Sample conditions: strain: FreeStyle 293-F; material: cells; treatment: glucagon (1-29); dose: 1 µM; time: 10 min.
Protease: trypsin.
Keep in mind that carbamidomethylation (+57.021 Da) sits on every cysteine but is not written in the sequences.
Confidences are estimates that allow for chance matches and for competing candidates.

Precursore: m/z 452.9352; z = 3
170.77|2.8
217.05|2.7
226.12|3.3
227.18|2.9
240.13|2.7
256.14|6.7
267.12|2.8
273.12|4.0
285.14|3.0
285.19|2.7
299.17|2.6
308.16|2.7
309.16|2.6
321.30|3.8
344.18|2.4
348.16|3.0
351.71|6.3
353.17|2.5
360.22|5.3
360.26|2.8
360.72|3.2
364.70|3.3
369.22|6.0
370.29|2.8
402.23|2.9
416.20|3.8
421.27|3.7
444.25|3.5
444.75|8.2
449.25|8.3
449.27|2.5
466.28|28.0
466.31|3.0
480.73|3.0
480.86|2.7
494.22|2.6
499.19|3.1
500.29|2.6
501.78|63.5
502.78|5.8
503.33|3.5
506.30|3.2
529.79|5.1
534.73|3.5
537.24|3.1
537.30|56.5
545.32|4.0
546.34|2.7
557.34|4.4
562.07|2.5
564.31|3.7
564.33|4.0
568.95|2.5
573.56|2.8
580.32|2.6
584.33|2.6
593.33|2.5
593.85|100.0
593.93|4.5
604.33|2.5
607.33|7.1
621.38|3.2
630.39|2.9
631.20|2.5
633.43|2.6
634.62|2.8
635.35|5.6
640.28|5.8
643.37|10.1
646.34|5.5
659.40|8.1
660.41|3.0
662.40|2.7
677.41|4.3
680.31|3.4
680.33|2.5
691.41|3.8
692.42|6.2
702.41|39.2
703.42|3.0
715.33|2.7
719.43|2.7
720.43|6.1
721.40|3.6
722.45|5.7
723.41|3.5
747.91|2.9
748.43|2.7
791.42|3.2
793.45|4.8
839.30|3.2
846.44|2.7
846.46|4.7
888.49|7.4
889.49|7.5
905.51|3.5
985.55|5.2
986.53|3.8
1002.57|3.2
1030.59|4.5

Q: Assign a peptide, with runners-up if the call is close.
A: AVLAPWPRPPPR
Confidence in the match: near certain

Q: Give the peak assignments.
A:
y3	369.22
y4	466.28
y6	719.43
y6 2+	360.22
y7	905.51
y8	1002.57
y8 2+	501.78
y9 2+	537.30
y10 2+	593.85
y11 2+	643.37
y4-NH3	449.25
y6-NH3	702.41
y6-NH3 2+	351.71
y7-NH3	888.49
y7-NH3 2+	444.75
y8-NH3	985.55
int(PRPPP)	545.32
y7-NH3 13C	889.49

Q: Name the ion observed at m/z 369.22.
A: m/z 369.22: y3, the last 3 residues (PPR), charge 1+.